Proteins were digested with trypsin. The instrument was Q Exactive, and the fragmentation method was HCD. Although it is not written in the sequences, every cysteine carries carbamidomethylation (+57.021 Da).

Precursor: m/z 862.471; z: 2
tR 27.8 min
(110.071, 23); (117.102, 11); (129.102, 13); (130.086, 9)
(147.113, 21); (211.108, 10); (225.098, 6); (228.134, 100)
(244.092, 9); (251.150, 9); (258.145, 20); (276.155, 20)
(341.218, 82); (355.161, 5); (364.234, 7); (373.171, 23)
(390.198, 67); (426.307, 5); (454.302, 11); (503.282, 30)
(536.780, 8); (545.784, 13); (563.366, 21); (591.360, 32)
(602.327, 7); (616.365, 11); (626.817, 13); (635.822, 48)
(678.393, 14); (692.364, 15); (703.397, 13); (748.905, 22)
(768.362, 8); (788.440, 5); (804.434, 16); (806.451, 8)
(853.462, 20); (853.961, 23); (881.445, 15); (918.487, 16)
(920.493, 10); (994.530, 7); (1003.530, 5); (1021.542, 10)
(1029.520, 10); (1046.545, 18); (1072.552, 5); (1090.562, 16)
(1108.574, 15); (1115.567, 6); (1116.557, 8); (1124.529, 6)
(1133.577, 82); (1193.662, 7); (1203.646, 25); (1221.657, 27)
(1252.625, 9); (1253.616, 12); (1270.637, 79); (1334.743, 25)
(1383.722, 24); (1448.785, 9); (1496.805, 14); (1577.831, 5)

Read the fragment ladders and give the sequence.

From precursor m/z 862.471 and charge 2+, the neutral mass comes to 1722.927 Da.

From the C-terminus, the y series, with water plus one proton (19.018) as its origin:
y1 147.113: +128.095 = K
y2 276.155: +129.042 = possibly E
y3 390.198: +114.043 = N
y4 503.282: +113.084 = L/I
y5 616.365: +113.083 = L/I
y6 703.397: +87.032 = S
y8 918.487: +215.090 = a gap that fits N + T, or Q + S (order open)
y9 1046.545: +128.058 = Q
y10 1133.577: +87.032 = S
y11 1270.637: +137.060 = H
y12 1383.722: +113.085 = L/I
y13 1496.805: +113.083 = L/I
From the final y ion to the full peptide (MH+): 227.13 = a gap that fits A + R, or L/I + N, or Q + V (order open)

Beginning at a proton (1.007), read the b ions from the N-terminus:
b2 228.134: +227.127 = a gap that fits A + R, or L/I + N, or Q + V (order open)
b3 341.218: +113.084 = L/I
b4 454.302: +113.084 = L/I
b5 591.360: +137.058 = H
b6 678.393: +87.033 = S
b7 806.451: +128.058 = Q
b8 920.493: +114.042 = N
b9 1021.542: +101.049 = T
b10 1108.574: +87.032 = S
b11 1221.657: +113.083 = L/I
b12 1334.743: +113.086 = L/I
b13 1448.785: +114.042 = N
b14 1577.831: +129.046 = possibly E
From the last b ion up to MH+ less water: 128.09 = K

Partial sequence: [227.127 Da]LLHSQNTSLLN[129.046 Da]K. L = Leu or Ile.

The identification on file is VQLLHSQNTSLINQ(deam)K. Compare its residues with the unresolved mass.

VQ accounts for the 227.127 gap (calc. 227.127).
Q(deam) accounts for the 129.046 gap (calc. 129.043).
The whole peptide comes to 1722.926 Da, against 1722.927 measured.

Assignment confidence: high
Annotated peaks: y1 = 147.113, y2 = 276.155, y3 = 390.198, y4 = 503.282, y5 = 616.365, y6 = 703.397, y8 = 918.487, y9 = 1046.545, y10 = 1133.577, y11 = 1270.637, y11^2 = 635.822, y12 = 1383.722, y12^2 = 692.364, y13 = 1496.805, y13^2 = 748.905, b2 = 228.134, b3 = 341.218, b4 = 454.302, b5 = 591.360, b6 = 678.393, b7 = 806.451, b8 = 920.493, b9 = 1021.542, b10 = 1108.574, b11 = 1221.657, b12 = 1334.743, b13 = 1448.785, b14 = 1577.831, y1-18 = 129.102, y1-17 = 130.086, y2-18 = 258.145, y3-17 = 373.171, y9-17 = 1029.520, y10-18 = 1115.567, y10-17 = 1116.557, y11-18 = 1252.625, y11-17 = 1253.616, y11-18^2 = 626.817, b2-17 = 211.108, b7-18 = 788.440, b9-18 = 1003.530, b10-18 = 1090.562, b10-18^2 = 545.784, b11-18 = 1203.646, b11-18^2 = 602.327, a4 = 426.307, a5 = 563.366, a11 = 1193.662, precursor-18^2 = 853.462, precursor-17^2 = 853.961, int HS = 225.098, int NQ(deam) = 244.092, int LH = 251.150, int LLH = 364.234, immonium H = 110.071